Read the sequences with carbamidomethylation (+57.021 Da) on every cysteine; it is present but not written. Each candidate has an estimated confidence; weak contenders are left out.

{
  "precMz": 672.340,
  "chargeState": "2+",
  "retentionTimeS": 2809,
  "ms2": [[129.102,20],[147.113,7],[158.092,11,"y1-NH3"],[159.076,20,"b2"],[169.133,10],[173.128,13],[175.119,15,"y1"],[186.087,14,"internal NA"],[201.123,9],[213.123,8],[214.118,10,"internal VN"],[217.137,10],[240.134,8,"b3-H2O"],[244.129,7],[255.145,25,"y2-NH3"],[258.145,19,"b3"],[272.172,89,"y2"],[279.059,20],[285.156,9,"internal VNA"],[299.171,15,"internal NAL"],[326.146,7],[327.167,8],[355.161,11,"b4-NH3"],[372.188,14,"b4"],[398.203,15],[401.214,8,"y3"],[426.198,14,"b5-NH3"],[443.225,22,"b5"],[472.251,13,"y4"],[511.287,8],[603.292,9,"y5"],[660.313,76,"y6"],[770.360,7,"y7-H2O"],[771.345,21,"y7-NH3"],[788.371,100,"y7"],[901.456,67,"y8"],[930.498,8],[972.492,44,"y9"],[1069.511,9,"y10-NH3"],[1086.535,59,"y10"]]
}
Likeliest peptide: TGVNALQGMAEPR
Confidence: 99%
Competing matches: -
Modified residues: none
Formula: C55H94N18O19S
Bonds covered: 11 of 12
Source protein: A-kinase anchor protein 13 (AKAP13, Q12802)
Location: 1092-1104
Taxon: Homo sapiens

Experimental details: The material is from Homo sapiens. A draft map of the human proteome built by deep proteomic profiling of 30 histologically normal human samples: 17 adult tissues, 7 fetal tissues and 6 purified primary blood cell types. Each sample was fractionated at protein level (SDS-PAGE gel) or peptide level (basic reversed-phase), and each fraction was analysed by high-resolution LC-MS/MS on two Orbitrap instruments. For these spectra the fragmentation method was HCD.